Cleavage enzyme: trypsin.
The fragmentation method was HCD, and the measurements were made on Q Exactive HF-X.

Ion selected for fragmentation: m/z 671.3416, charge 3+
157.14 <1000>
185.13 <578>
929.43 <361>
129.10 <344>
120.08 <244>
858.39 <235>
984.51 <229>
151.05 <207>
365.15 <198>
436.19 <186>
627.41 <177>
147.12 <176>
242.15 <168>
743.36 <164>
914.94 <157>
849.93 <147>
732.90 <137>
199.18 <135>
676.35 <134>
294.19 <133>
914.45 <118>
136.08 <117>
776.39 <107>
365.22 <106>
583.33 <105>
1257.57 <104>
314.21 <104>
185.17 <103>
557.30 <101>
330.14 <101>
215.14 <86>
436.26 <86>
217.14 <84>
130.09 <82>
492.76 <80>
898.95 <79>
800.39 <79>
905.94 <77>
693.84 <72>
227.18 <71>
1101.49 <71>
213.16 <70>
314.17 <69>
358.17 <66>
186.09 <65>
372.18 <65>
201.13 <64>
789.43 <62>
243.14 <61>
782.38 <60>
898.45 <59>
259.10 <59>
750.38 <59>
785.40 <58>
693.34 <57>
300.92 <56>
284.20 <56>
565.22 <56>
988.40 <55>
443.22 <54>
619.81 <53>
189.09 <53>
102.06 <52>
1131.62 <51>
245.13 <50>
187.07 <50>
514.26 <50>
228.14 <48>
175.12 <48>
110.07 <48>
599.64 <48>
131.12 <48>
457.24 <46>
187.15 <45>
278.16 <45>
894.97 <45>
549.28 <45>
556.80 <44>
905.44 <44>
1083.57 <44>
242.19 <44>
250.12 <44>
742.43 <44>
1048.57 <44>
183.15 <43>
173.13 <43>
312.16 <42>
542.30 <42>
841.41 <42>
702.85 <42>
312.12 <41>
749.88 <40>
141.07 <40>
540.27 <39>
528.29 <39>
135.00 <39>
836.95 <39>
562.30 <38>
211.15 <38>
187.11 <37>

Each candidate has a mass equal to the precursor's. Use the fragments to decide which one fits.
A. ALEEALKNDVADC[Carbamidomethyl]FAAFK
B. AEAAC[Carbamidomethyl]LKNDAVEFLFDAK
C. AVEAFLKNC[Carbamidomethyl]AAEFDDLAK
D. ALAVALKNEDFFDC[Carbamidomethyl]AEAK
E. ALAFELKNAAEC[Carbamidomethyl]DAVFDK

Final answer: A, ALEEALKNDVADC[Carbamidomethyl]FAAFK. For the b and y ions, the match counts are 20 for A, 1 for B, 1 for C, 3 for D and 3 for E.

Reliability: 0.99
Ion assignments: 157.14 a2 | 185.13 b2 | 929.43 y8 | 129.10 y1-H2O | 120.08 immonium F | 858.39 y7 | 984.51 b9 | 147.12 y1 | 743.36 y6 | 914.94 y16++ isotope | 849.93 y15++ | 294.19 y2 | 914.45 y16++ | 776.39 y14-H2O++ | 365.22 y3 | 583.33 y5 | 1257.57 y11 | 330.14 internal-EEA | 215.14 internal-LE-CO | 436.26 y4 | 130.09 y1-NH3 | 492.76 b9++ | 905.94 y16-NH3++ | 693.84 y12++ isotope | 314.17 b3 | 372.18 y6++ | 243.14 internal-LE | 259.10 internal-EE | 750.38 y13++ isotope | 785.40 y14++ | 693.34 y12++ | 443.22 b4 | 102.06 immonium E | 187.07 internal-AD | 514.26 b5 | 457.24 internal-KNDV | 905.44 y16-H2O++ | 242.19 internal-LK | 542.30 b10++ | 841.41 y15-NH3++ | 312.12 internal-EEA-H2O | 749.88 y13++